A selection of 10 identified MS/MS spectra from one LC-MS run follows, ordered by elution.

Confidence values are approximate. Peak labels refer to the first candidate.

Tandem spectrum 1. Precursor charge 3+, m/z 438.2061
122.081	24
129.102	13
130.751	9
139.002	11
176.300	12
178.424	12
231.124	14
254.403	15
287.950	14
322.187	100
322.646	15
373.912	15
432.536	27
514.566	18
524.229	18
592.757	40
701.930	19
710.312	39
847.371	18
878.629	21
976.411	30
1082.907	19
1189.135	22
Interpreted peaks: y2 322.19; y6 710.31; y7 847.37; y8 976.41; y9 2+ 524.23; y10 2+ 592.76
Candidate sequences:
  KHAEHSGEDFR: 0.99
Mods: none; Calculated mass: 1311.5956 Da; Taxon: Staphylococcus aureus; Order not fixed by the main ion series: S6-D9, F10-R11

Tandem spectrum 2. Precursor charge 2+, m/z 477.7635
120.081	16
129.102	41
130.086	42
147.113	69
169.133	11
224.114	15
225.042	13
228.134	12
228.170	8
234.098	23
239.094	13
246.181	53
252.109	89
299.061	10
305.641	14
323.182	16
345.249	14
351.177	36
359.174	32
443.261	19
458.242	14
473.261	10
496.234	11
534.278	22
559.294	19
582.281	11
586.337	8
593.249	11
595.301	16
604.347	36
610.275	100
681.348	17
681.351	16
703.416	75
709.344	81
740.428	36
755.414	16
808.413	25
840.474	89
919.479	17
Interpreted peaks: y1 147.11; y2 246.18; y3 345.25; y5 604.35; y6 703.42; y7 840.47; b3 252.11; b4 351.18; b6 610.28; b6 2+ 305.64; b7 709.34; b8 808.41; y1-H2O 129.10; y1-NH3 130.09; y2-H2O 228.17; b3-H2O 234.10; b6-NH3 593.25; a3 224.11; a4 323.18; a6 582.28; a7 681.35; int(VQ) 228.13; int(VQM) 359.17; int(VQMV) 458.24; int(HVQM) 496.23
Candidate sequences:
  GGHVQMVVK: 0.99
Mods: none; Calculated mass: 953.5117 Da; Taxon: Staphylococcus aureus; Order not fixed by the main ion series: Q5-M6

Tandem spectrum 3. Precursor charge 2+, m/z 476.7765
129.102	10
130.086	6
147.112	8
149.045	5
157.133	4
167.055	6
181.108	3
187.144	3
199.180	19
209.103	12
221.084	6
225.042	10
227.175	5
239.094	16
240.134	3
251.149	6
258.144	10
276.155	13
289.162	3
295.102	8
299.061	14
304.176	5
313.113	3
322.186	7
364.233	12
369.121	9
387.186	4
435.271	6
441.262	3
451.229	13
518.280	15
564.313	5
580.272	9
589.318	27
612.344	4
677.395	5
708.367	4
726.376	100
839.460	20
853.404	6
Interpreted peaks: y1 147.11; y2 276.16; y4 518.28; y5 589.32; y6 726.38; y7 839.46; b2 227.18; b3 364.23; b4 435.27; b6 677.40; y1-H2O 129.10; y1-NH3 130.09; y2-H2O 258.14; y3-H2O 387.19; y6-H2O 708.37; a2 199.18; int(HA-CO) 181.11; int(HA) 209.10; int(LH) 251.15; int(LHA) 322.19; int(HALE) 451.23
Candidate sequences:
  ILHALEEK: 0.99
Mods: none; Calculated mass: 951.5389 Da; Order not fixed by the main ion series: L5-E6

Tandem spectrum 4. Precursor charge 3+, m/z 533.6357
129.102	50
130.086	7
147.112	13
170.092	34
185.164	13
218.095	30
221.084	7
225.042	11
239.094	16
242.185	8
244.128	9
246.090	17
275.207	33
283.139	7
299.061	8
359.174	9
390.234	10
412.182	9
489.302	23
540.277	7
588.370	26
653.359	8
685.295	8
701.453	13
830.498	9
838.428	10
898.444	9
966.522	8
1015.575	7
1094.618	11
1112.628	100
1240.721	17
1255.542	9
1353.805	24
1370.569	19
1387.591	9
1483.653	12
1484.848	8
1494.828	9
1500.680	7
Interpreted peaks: y1 147.11; y2 275.21; y3 390.23; y4 489.30; y5 588.37; y6 701.45; y7 830.50; y9 1015.58; y10 1112.63; y11 1240.72; y12 1353.81; y13 1484.85; b2 246.09; b3 359.17; b8 898.44; y1-H2O 129.10; y1-NH3 130.09; y10-H2O 1094.62; a2 218.10; int(IK) 242.19; int(DK) 244.13; int(PGQ) 283.14; int(PGQE) 412.18
Candidate sequences:
  NMIKPGQELVVDKK: 0.99
Mods: none; Calculated mass: 1597.8862 Da; Order not fixed by the main ion series: G6-Q7

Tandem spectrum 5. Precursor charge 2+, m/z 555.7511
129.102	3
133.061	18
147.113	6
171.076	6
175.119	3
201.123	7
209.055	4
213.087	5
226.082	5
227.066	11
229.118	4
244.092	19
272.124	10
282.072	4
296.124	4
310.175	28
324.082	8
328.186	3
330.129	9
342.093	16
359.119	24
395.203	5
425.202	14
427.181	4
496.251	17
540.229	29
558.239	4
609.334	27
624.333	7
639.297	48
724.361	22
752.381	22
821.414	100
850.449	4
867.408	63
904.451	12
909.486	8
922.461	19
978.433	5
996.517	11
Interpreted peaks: y1 147.11; y2 310.18; y3 425.20; y4 540.23; y5 639.30; y6 752.38; y7 867.41; b2 244.09; b3 359.12; y1-H2O 129.10; y8-NH3 978.43; b2-H2O 226.08; b2-NH3 227.07; b3-NH3 342.09; int(DI-CO) 201.12; int(DI) 229.12; int(DIV) 328.19; int(VDD) 330.13
Candidate sequences:
  DQDIVDDYK: 0.99
Mods: none; Calculated mass: 1109.4877 Da; Order not fixed by the main ion series: D1-Q2

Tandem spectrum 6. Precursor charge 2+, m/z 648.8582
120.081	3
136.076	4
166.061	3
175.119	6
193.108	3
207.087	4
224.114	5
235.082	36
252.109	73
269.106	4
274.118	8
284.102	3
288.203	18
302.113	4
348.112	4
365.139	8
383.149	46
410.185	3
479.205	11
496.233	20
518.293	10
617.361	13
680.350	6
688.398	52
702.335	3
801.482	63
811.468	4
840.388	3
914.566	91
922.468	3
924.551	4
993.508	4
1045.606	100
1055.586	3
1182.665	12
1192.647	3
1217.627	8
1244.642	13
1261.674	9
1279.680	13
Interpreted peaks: y1 175.12; y2 288.20; y4 518.29; y5 617.36; y6 688.40; y7 801.48; y8 914.57; y9 1045.61; y10 1182.67; b2 252.11; b3 383.15; b4 496.23; b6 680.35; b2-NH3 235.08; b3-H2O 365.14; b4-NH3 479.21; a2 224.11; int(HM) 269.11
Candidate sequences:
  NHMLIAVTELR: 0.99
Mods: none; Calculated mass: 1295.7020 Da; Taxon: Staphylococcus aureus; Order not fixed by the main ion series: T8-E9

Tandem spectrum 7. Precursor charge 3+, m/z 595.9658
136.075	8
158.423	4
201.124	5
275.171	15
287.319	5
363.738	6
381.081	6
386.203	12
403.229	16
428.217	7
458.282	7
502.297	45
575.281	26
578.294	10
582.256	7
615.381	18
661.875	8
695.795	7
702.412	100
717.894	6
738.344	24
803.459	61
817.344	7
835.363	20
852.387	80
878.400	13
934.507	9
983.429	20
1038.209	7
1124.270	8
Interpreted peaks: y3 275.17; y4 403.23; y5 502.30; y6 615.38; y7 702.41; y8 803.46; y9 934.51; b4 428.22; b5 575.28; b6 738.34; b7 852.39; b8 983.43; y2-NH3 201.12; y4-NH3 386.20; b7-NH3 835.36; imm. Y 136.08
Candidate sequences:
  KPSDFYNMTSLVQGAK: 0.99
Mods: none; Calculated mass: 1784.8767 Da; Taxon: Staphylococcus aureus; Order not fixed by the main ion series: K1-D4, G14-K16

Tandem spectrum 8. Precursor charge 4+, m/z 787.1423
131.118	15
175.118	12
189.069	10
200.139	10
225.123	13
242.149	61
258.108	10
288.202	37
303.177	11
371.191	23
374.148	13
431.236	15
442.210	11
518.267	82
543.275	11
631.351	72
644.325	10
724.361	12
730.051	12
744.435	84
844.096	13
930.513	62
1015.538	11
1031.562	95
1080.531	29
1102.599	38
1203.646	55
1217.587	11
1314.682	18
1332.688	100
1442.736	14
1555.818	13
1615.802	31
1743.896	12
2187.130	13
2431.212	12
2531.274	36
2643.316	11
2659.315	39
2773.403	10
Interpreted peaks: y1 175.12; y2 288.20; y6 724.36; y10 1080.53; y11 1217.59; y15 1615.80; y16 1743.90; y21 2187.13; y23 2431.21; y24 3+ 844.10; y25 2659.32; b2 189.07; b4 374.15; int(GAE) 258.11
Candidate sequences:
  MGANIEVDEGTATIKPSTLHGAEVYASDLR: 0.90
Mods: none; Calculated mass: 3144.5397 Da; Taxon: Staphylococcus aureus; Order not fixed by the main ion series: M1-G2, A3-N4, D8-E9, G10-I14, P16-L19, G21-V24, Y25-D28

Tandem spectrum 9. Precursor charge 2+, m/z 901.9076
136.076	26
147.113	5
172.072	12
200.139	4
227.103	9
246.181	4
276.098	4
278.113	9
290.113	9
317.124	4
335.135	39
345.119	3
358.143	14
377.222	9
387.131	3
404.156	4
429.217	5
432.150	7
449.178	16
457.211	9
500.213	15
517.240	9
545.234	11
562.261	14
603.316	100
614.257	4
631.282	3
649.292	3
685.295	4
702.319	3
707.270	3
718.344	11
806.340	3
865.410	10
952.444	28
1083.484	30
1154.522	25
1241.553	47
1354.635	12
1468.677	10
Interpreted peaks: y1 147.11; y2 246.18; y3 377.22; y5 603.32; y6 718.34; y7 865.41; y8 952.44; y9 1083.48; y10 1154.52; y11 1241.55; y12 1354.64; y13 1468.68; b2 172.07; b3 335.14; b4 449.18; b5 562.26; b6 649.29; b3-H2O 317.12; b4-NH3 432.15; b5-NH3 545.23; b6-H2O 631.28; b7-H2O 702.32; int(PE) 227.10; int(YN) 278.11; int(PEM) 358.14; int(PEMV) 457.21; imm. Y 136.08
Candidate sequences:
  NGYNLSAMSFDPEMVK: 0.99
Mods: none; Calculated mass: 1801.8015 Da; Taxon: Staphylococcus aureus; Order not fixed by the main ion series: N1-G2, P12-E13

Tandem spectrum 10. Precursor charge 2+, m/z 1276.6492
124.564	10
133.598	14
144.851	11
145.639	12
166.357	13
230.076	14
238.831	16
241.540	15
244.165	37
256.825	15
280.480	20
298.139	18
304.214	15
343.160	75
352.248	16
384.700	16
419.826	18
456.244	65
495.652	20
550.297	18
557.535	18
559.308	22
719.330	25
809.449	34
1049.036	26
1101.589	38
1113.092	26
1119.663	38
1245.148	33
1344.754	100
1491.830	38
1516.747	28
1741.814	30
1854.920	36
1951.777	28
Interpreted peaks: y2 244.17; y5 559.31; y7 809.45; y12 1344.75; y13 1491.83; y16 1854.92; y18 2+ 1049.04; b2 230.08; b3 343.16; b4 456.24
Candidate sequences:
  NDIILESM(+15.99)EFPEPVIHLSVEPK: 0.90
Mods: oxidation on M8; Calculated mass: 2551.2880 Da; Order not fixed by the main ion series: N1-D2, L5-E6, S7-E9, P11-I15, H16-L17, S18-E20, P21-K22

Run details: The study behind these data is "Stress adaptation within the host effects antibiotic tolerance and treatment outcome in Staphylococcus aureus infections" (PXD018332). Organism of origin: Staphylococcus aureus. Sample conditions: extract: insoluble protein fraction, trypsin digest. Protease used: trypsin. Mass spectrometer used: Q Exactive.